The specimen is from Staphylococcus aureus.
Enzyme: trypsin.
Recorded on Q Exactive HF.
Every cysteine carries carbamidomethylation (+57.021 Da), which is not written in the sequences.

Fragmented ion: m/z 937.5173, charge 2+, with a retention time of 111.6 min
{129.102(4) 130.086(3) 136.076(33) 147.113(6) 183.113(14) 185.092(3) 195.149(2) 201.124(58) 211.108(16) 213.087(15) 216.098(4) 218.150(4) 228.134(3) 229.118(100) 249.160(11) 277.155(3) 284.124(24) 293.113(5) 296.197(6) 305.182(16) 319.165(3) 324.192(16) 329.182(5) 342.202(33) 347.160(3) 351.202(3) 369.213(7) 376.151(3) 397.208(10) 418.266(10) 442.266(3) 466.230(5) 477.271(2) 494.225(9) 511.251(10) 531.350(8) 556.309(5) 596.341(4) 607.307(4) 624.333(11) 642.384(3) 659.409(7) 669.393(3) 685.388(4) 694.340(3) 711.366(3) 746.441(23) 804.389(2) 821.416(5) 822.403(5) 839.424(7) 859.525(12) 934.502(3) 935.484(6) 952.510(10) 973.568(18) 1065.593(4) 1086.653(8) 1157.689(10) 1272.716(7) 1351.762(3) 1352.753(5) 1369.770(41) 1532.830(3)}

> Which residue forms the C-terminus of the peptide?
Lysine, symbol K.

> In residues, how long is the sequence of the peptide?
17 residues.

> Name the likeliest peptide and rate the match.
EVLYPDALNLSQLLSAK
Confidence: 99%

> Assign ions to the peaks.
147.113 (y1), 218.150 (y2), 305.182 (y3), 418.266 (y4), 531.350 (y5), 659.409 (y6), 746.441 (y7), 859.525 (y8), 973.568 (y9), 1086.653 (y10), 1157.689 (y11), 1272.716 (y12), 1369.770 (y13), 685.388 (y13^2), 1532.830 (y14), 229.118 (b2), 342.202 (b3), 129.102 (y1-H2O), 130.086 (y1-NH3), 642.384 (y6-NH3), 1351.762 (y13-H2O), 1352.753 (y13-NH3), 211.108 (b2-H2O), 324.192 (b3-H2O), 201.124 (a2), 185.092 (int(PD-CO)), 213.087 (int(PD)), 216.098 (int(SQ)), 228.134 (int(LN)), 249.160 (int(LY-CO)), 277.155 (int(LY)), 284.124 (int(PDA)), 329.182 (int(LSQ)), 376.151 (int(YPD)), 397.208 (int(PDAL)), 442.266 (int(LSQL)), 511.251 (int(PDALN)), 624.333 (int(PDALNL)), 136.076 (Y immonium)